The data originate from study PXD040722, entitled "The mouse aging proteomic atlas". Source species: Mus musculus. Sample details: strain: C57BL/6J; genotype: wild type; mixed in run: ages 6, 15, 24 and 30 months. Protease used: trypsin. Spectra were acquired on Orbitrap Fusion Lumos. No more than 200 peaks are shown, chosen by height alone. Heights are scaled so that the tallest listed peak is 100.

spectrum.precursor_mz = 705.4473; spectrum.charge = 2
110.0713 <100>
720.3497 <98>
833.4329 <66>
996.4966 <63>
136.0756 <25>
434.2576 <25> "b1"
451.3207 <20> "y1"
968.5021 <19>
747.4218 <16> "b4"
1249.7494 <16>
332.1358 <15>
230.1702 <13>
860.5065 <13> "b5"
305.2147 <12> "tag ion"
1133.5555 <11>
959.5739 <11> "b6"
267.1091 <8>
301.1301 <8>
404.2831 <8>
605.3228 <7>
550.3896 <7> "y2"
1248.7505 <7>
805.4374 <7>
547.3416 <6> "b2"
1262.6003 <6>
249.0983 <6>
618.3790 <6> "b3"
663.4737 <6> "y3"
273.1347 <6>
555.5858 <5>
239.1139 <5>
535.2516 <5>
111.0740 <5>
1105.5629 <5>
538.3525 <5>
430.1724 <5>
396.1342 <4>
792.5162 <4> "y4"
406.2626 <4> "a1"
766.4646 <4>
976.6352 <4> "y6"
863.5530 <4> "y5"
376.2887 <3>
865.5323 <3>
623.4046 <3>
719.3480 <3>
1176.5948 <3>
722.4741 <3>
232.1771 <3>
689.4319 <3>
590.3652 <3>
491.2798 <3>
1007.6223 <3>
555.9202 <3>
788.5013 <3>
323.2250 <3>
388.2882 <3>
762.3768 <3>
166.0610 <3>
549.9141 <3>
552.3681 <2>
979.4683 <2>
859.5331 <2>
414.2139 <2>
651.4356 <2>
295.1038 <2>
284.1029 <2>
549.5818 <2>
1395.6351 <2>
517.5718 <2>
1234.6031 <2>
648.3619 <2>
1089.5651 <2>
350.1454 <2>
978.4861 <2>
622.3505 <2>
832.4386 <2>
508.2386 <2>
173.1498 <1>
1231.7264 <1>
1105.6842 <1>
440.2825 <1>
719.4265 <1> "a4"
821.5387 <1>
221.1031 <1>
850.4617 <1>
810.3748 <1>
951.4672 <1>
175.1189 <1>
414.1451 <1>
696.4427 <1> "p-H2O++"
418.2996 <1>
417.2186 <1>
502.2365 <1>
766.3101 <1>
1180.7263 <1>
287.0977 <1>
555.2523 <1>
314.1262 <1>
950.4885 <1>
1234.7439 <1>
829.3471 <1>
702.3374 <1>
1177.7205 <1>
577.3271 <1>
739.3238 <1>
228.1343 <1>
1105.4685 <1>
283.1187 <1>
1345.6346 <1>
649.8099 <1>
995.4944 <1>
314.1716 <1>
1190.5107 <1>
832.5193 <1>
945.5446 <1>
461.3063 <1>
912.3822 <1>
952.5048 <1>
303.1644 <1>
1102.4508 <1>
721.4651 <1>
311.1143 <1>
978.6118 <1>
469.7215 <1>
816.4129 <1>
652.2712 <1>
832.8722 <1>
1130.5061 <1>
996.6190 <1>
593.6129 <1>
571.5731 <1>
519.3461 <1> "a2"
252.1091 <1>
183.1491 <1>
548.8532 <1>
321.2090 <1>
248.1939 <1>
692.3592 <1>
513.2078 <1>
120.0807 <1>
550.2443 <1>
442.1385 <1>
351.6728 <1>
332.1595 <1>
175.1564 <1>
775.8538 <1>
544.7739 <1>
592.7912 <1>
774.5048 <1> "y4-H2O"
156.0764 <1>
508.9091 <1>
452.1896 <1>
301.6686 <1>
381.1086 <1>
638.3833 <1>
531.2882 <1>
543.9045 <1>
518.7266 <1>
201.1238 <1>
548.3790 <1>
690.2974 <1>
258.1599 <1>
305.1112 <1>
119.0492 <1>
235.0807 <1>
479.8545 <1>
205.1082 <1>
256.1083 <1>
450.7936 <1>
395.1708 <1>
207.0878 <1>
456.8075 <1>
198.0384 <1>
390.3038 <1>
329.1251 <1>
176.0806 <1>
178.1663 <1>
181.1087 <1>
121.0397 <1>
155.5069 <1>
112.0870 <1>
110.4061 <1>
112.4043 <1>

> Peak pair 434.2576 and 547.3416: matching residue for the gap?
Gap: 113.0840 | Match: leucine or isoleucine (L/I) | Residue mass: 113.0841

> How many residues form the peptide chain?
7 residues.

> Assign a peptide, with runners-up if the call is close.
(+304.21)-ELAELVK(+304.21) [0.99]

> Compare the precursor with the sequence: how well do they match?
Using the theoretical m/z of 705.4466, one obtains an error of +1.0 ppm.

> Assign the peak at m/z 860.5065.
Peak m/z 860.5065 -> b5: the first 5 residues (ELAEL), charge 1+.

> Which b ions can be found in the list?
b1, b2, b3, b4, b5 and b6.

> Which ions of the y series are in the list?
y1, y2, y3, y4, y5 and y6.